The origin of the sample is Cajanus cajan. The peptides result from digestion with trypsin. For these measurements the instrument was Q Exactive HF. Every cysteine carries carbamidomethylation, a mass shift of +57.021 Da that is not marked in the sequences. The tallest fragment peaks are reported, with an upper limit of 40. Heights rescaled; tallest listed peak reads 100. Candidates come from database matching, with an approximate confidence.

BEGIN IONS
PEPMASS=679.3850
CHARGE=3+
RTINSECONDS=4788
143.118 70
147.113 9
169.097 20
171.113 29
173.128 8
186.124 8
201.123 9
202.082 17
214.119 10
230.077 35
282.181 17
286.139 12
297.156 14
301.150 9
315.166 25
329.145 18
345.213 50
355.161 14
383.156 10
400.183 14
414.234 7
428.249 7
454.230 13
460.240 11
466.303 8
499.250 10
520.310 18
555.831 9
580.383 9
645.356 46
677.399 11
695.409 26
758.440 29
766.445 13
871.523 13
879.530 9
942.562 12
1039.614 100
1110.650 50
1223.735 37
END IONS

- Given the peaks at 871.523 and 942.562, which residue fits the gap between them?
  The observed gap, 71.039, agrees with the residue mass of alanine (A), 71.037.

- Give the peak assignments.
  {"y10": 1039.614, "a2": 143.118, "y3": 345.213, "y11": 1110.650, "y6": 645.356, "y12": 1223.735, "int. DN": 230.077, "y7": 758.440, "b2": 171.113, "int. NSI": 315.166, "int. AP": 169.097, "int. VDN": 329.145, "y10²⁺": 520.310, "int. NS": 202.082, "int. IAP": 282.181, "b4": 400.183, "int. NSI-H2O": 297.156, "y8": 871.523, "b3": 286.139, "y9": 942.562, "y4": 460.240, "int. NV": 214.119, "b4-NH3": 383.156, "b5": 499.250, "int. VNS": 301.150, "int. PALIGK": 580.383, "y1": 147.113, "int. SI": 201.123, "y11²⁺": 555.831, "int. SI-CO": 173.128, "int. GK": 186.124, "int. VNSI": 414.234, "int. NSII": 428.249}

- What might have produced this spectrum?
  AVDNVNSIIAPALIGKDPTK
Est. probability: 0.99
Also possible: none close

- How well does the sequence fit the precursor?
  Computed m/z 679.3844, giving +0.9 ppm error.